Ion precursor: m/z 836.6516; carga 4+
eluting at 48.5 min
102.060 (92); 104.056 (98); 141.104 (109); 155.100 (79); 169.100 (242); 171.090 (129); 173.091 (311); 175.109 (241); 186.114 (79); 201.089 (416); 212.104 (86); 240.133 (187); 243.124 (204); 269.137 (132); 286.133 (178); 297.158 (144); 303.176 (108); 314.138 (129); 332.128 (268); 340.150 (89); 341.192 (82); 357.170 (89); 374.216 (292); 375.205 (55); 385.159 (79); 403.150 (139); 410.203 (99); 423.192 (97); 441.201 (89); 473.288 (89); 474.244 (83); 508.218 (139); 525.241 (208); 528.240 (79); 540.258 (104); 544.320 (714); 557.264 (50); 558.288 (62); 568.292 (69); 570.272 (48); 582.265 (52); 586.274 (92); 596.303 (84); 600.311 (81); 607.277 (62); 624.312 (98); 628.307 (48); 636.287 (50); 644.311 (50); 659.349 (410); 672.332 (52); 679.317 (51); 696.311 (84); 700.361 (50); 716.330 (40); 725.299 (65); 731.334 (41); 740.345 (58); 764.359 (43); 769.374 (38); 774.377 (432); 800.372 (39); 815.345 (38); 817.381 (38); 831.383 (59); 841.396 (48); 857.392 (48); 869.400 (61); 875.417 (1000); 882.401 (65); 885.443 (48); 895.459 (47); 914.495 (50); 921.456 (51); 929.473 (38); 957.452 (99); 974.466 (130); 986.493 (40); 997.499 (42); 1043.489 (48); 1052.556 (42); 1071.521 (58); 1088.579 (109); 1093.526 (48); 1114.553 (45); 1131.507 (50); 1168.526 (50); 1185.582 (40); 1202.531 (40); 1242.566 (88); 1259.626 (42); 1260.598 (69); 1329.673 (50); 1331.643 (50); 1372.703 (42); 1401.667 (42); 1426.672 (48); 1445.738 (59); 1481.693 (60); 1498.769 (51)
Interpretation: AEMAGGSLTAGNKQESIEAPAAGNNVTDDAVAQR (highly likely, 90%)
Calculated mass: 3342.5746 Da | Precursor mass error: +0.8 ppm | Share of listed intensity explained: 49% | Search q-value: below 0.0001 | Protein match: Phage shock protein A (IM30), suppresses sigma54-dependent transcription (Cgl1961, Q8NP60) | Neutral mass: 3342.577 Da
Peak assignments: 303.176 is y2 +QR, 374.216 is y3 +A, 473.288 is y4 +V, 544.320 is y5 +A, 659.349 is y6 +D, 774.377 is y7 +D, 875.417 is y8 +T, 1401.667 is y14, 201.089 is b2 +AE, 332.128 is b3 +M, 1071.521 is b23++, 957.452 is y9-NH3, 1242.566 is y12-NH3, 1481.693 is y15-NH3, 841.396 is y17-NH3++, 385.159 is b4-H2O, 800.372 is b9-H2O, 586.274 is b13-NH3++, 173.091 is a2, 240.133 is APA internal, 297.158 is PAAG internal, 403.150 is TDDA internal, 525.241 is PAAGNN internal, 104.056 is Imm-M

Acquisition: The origin of the sample is Corynebacterium glutamicum ATCC 13032. Conditions of this sample: strain: ATCC 13032; genotype: wild type; material: cells; medium: glucose minimal medium; time: late exponential phase; treatment: regular iron; dose: 36 µM iron. Cleaved with trypsin. Mass spectrometer: TripleTOF 6600.